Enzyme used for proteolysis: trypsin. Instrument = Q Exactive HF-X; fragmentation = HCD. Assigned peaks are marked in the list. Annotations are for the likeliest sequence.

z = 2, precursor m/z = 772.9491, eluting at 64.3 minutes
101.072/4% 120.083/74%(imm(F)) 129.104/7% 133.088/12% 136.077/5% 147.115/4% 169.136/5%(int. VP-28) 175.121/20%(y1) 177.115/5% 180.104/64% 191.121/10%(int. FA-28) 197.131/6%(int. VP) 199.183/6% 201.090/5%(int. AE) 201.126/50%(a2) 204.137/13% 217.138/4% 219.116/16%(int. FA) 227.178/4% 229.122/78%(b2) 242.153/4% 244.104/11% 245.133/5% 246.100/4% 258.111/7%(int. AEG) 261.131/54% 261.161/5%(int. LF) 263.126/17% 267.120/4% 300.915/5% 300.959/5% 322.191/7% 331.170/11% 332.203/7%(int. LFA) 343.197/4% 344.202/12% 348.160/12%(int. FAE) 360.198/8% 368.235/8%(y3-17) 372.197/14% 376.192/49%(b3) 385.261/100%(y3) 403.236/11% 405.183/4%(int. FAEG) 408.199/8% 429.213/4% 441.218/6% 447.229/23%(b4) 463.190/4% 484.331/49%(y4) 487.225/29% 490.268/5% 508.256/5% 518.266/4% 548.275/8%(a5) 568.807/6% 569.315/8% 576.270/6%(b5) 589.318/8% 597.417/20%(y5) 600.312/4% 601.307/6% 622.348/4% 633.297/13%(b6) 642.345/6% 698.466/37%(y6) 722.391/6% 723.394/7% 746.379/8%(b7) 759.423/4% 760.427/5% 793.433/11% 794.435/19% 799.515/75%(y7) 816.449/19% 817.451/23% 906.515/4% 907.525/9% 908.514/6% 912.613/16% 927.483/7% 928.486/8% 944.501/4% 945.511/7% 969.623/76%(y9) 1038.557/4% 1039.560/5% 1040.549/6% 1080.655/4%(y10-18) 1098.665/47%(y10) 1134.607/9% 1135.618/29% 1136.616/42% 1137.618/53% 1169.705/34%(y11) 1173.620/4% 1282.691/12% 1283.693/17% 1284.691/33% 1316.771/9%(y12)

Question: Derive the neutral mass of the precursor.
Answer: With 1.00728 as the proton mass, (m/z − 1.00728) × 2 = 1543.884 Da.

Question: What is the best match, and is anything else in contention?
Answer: DLFAEGLTTIVPIR - near certain, 99%
Probably co-isolated: IM(ox)FPMIATLGEFR, charge 2, m/z 771.41; its peaks: b2 261.131, y2 322.191, b3 408.199, y4 508.256, y6 722.391, y7 793.433, y8 906.515, y10 1134.607